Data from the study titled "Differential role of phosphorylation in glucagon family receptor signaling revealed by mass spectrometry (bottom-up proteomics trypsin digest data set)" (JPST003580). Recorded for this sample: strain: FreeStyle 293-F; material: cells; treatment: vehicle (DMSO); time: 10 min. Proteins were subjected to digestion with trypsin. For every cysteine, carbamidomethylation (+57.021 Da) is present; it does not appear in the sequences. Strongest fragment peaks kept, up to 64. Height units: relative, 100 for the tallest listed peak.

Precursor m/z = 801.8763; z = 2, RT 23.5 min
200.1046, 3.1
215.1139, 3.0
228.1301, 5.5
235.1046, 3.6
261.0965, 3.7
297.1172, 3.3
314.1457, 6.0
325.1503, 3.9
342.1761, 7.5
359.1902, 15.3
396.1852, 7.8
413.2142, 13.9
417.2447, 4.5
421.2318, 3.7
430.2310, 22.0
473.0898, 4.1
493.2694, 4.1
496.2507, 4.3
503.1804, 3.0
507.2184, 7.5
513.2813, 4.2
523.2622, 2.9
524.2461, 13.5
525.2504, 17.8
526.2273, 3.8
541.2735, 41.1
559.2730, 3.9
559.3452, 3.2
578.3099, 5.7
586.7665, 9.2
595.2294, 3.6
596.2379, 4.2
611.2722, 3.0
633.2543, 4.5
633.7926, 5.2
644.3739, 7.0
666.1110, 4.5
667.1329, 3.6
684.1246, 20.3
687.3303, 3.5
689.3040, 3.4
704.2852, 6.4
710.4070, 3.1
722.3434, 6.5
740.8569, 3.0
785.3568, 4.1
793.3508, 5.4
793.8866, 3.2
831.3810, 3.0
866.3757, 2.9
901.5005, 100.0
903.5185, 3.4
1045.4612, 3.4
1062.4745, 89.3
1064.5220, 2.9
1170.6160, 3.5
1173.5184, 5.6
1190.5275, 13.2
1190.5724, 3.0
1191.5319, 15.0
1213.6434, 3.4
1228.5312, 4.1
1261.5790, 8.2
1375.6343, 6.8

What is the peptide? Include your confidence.
LNNAQPDQYEAPDK
P(correct): 0.99

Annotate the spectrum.
200.1046 → internal AQ
228.1301 → b2
314.1457 → internal NAQ
325.1503 → b3-17
342.1761 → b3
359.1902 → y3
396.1852 → b4-17
413.2142 → b4
430.2310 → y4
513.2813 → a5
523.2622 → b5-18
524.2461 → b5-17
541.2735 → b5
559.2730 → y5
586.7665 → y10-18(2+)
633.2543 → internal PDQYE
704.2852 → internal PDQYEA
722.3434 → y6
793.3508 → p-17(2+)
1045.4612 → y9-17
1062.4745 → y9
1173.5184 → b10
1190.5275 → y10
1191.5319 → y10 iso1
1261.5790 → y11
1375.6343 → y12

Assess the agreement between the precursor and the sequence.
The m/z calculates to 801.8734, so the error is +3.7 ppm.

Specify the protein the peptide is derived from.
Transportin-1 (TNPO1, Q92973), residues 633 to 646.

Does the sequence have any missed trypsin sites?
No site was missed.